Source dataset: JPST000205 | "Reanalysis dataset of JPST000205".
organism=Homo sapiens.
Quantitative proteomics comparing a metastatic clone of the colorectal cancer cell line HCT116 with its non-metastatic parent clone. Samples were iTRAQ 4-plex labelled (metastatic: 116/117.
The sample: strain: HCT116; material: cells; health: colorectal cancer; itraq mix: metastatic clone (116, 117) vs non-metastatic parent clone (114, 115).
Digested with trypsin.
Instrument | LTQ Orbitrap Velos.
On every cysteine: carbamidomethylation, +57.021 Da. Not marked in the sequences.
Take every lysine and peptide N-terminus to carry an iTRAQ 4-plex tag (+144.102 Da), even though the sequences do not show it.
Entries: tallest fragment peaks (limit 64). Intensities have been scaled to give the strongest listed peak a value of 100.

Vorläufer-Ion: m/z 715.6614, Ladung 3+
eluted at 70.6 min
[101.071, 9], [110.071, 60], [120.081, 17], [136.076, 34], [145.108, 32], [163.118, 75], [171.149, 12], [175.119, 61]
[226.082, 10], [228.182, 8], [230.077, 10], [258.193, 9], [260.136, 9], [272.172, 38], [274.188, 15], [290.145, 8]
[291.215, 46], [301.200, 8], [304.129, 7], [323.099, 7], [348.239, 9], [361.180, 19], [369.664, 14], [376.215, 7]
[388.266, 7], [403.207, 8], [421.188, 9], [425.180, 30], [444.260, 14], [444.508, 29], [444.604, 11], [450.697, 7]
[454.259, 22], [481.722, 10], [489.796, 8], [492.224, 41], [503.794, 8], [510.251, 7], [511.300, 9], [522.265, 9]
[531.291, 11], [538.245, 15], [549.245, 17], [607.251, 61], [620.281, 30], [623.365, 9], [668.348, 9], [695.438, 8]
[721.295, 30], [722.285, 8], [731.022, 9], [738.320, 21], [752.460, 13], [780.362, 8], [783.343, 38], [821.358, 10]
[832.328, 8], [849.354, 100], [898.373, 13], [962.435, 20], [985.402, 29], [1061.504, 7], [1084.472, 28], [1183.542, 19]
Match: TDMDNQIVVSDYAQMDR
Confidence: 0.99
Alternative assignments: none
Calculated mass: 2143.9636 Da | Precursor mass error: -0.6 ppm | Share of listed intensity explained: 50% | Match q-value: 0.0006 | Source protein: T-complex protein 1 subunit delta (CCT4, P50991) | Organism: Homo sapiens | Observed mass: 2143.962 Da
Ion assignments:
- 175.119: y1 +R
- 290.145: y2 +D
- 421.188: y3 +M
- 549.245: y4 +Q
- 620.281: y5 +A
- 783.343: y6 +Y
- 898.373: y7 +D
- 985.402: y8 +S
- 1084.472: y9 +V
- 1183.542: y10 +V
- 361.180: b2 +TD
- 492.224: b3 +M
- 607.251: b4 +D
- 721.295: b5 +N
- 849.354: b6 +Q
- 962.435: b7 +I
- 1061.504: b8 +V
- 832.328: b6-NH3
- 821.358: a6
- 230.077: int DN
- 101.071: Imm-Q
- 136.076: Imm-Y
- 145.108: tag ion